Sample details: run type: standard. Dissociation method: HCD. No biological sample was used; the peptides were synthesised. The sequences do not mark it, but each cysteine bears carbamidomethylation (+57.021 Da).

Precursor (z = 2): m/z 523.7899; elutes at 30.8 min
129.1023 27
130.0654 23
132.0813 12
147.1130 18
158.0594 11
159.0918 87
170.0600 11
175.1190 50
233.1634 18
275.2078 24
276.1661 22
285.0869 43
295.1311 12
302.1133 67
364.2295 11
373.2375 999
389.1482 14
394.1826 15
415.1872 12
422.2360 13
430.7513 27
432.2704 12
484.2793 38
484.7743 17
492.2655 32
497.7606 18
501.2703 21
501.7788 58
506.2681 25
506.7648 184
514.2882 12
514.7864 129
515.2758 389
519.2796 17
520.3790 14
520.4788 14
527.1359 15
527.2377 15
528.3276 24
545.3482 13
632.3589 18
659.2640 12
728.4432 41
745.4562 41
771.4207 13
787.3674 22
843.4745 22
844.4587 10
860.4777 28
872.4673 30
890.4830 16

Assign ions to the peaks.
y(6)++ 373.2375; precursor-NH3++ 515.2758; precursor-H2O++ 514.7864; imm W 159.0918; b(2) 302.1133; y(1) 175.1190; y(6) 745.4562; y(6)-NH3 728.4432; b(7) 872.4673; y(7) 860.4777; y(7)++ 430.7513; y(4)-NH3 528.3276; y(2) 276.1661; y(7)-NH3 843.4745; b(3) 389.1482; y(4) 545.3482; b(6) 771.4207; y(7)-NH3++ 422.2360; y(3) 432.2704; y(6)-H2O++ 364.2295

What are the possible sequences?
WDSLLRTR
Chance of being right: 0.99

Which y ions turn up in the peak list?
y1, y2, y3, y4, y6 and y7.

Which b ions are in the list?
b2, b3, b6 and b7.

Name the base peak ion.
m/z 373.2375, ion y(6)++, the last 6 residues (SLLRTR), charge 2+.

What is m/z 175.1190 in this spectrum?
The identity of the m/z 175.1190 peak is y(1): the last residue (R), charge 1+.